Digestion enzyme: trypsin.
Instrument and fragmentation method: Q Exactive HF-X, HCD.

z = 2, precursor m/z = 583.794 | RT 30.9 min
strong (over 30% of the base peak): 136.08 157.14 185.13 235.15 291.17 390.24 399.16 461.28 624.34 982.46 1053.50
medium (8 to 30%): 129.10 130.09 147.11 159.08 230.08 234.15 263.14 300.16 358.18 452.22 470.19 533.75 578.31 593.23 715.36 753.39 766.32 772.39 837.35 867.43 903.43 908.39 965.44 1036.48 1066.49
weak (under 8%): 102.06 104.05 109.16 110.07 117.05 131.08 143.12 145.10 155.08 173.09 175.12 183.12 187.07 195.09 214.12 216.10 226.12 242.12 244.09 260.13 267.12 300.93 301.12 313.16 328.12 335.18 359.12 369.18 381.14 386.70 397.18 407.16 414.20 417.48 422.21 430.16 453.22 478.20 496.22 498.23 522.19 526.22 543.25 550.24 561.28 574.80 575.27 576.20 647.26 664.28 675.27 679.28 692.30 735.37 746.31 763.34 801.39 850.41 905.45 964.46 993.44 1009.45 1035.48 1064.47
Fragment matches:
982.46 → y9
157.14 → a2
1053.50 → y10
185.13 → b2
291.17 → y3
624.34 → y6
136.08 → immonium Y
390.24 → y4
461.28 → y5
867.43 → y8
129.10 → y1-H2O
147.11 → y1
753.39 → y7
300.16 → b3
130.09 → y1-NH3
965.44 → y9-NH3
234.15 → y2
230.08 → internal-DN
159.08 → internal-AD-CO
359.12 → internal-DNE
430.16 → internal-ADNE
187.07 → internal-AD
964.46 → y9-H2O
244.09 → internal-NE
1035.48 → y10-H2O
526.22 → b5-NH3
301.12 → internal-ADN
574.80 → precursor-H2O^2+
478.20 → internal-NEYA
543.25 → b5
102.06 → immonium E
397.18 → b4-NH3
850.41 → y8-NH3
407.16 → internal-NEY
522.19 → internal-DNEY
414.20 → b4
216.10 → internal-NE-CO
Rank 1: IADNEYAVGSK (prob. 0.99)
Modifications: none | Bonds covered: 10 of 10 | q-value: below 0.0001 | Measured neutral mass: 1165.573 Da | Order not shown by the fragments: none